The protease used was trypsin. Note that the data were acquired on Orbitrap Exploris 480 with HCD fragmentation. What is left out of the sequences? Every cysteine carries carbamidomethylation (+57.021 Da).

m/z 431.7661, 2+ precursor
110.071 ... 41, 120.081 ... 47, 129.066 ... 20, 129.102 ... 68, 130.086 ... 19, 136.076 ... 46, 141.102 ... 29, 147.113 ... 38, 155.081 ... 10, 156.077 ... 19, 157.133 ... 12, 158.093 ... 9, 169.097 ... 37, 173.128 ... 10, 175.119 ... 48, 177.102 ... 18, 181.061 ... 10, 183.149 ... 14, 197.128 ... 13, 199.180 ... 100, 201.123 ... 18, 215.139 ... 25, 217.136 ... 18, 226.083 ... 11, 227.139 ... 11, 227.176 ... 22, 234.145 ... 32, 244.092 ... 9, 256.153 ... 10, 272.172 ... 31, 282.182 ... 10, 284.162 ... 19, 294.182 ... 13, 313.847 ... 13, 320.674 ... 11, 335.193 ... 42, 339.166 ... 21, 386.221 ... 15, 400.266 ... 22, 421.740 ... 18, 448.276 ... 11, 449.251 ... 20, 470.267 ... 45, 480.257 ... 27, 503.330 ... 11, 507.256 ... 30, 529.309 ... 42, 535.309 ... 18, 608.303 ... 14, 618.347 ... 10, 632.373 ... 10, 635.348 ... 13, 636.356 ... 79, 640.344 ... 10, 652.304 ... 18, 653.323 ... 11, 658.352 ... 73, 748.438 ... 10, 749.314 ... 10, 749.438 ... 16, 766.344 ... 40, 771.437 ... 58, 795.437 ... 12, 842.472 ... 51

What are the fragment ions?
147.113,y(1)
234.145,y(2)
335.193,y(3)
448.276,y(4)
535.309,y(5)
636.356,y(6)
749.438,y(7)
227.176,b(2)
129.102,y(1)-H2O
130.086,y(1)-NH3
618.347,y(6)-H2O
199.180,a(2)

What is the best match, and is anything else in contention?
LLTSITSK - very strong

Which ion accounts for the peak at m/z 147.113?
Peak at m/z 147.113, assigned y(1): the last residue (K), charge 1+.